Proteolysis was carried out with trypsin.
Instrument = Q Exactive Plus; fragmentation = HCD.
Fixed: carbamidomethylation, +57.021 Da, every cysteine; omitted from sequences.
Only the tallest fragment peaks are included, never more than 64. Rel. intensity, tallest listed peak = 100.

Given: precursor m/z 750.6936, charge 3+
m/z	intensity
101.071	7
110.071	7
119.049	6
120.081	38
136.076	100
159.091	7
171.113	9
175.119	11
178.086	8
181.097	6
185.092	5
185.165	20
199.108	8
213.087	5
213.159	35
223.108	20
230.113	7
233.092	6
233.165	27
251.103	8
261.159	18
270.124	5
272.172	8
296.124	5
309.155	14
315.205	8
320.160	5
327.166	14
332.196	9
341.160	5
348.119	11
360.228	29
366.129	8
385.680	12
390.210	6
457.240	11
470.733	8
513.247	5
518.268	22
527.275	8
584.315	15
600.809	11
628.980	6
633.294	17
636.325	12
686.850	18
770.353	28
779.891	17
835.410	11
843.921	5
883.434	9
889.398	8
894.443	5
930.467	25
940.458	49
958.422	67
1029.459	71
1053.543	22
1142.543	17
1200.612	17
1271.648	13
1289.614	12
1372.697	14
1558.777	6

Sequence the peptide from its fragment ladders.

The precursor is at m/z 750.6936, its charge is 3+, and its neutral mass is 2249.059 Da.

Reading from the C-terminal end, the y series starts at water plus a proton (19.018):
y1 175.119: +156.101 = R
y3 390.210: +215.091 = possibly N + T, or Q + S
y4 518.268: +128.058 = Q
y5 633.294: +115.026 = D
y6 770.353: +137.059 = H
y7 883.434: +113.081 = L/I
y8 940.458: +57.024 = G
y9 1053.543: +113.085 = L/I
y10 1200.612: +147.069 = F
y11 1271.648: +71.036 = A
y12 1372.697: +101.049 = T
y13 1558.777: +186.080 = W
Spacing between the final y ion and MH+: 691.29 = an open gap

b ions in order from the N-terminus, measured from a proton (1.007):
b2 251.103: +250.096 = possibly S + Y
b3 366.129: +115.026 = D

Between the cleavages of b 366.129 and y 1558.777, by the precursor mass: 326.17 = an open gap

These singly charged ions give only part of the sequence: <gap 250.096>D<gap 326.17>WTAFLGLHDQ<gap 215.091>R. Any L could be I.

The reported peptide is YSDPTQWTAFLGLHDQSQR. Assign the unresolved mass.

250.096 = YS (calculated 250.095)
326.17 = PTQ (calculated 326.159)
215.091 = SQ (calculated 215.091)
The peptide's calculated mass is 2249.050 Da.

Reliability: 0.99
Peak assignments: 101.071 imm Q, 110.071 imm H, 120.081 imm F, 136.076 imm Y, 159.091 imm W, 171.113 LG internal, 175.119 y1, 181.097 PT-H2O internal, 185.092 DP-CO internal, 199.108 PT internal, 213.087 DP internal, 223.108 a2, 230.113 TQ internal, 233.092 b2-H2O, 233.165 FL-CO internal, 251.103 b2, 261.159 FL internal, 309.155 PTQ-H2O internal, 320.160 TAF internal, 327.166 PTQ internal, 332.196 AFL internal, 348.119 b3-H2O, 366.129 b3, 385.680 y6^2, 390.210 y3, 470.733 y8^2, 513.247 PTQW internal, 518.268 y4, 527.275 y9^2, 600.809 y10^2, 628.980 y16^3, 633.294 y5, 636.325 y11^2, 686.850 y12^2, 770.353 y6, 779.891 y13^2, 835.410 y14-NH3^2, 843.921 y14^2, 883.434 y7, 894.443 y15^2, 940.458 y8, 1053.543 y9, 1200.612 y10, 1271.648 y11, 1372.697 y12, 1558.777 y13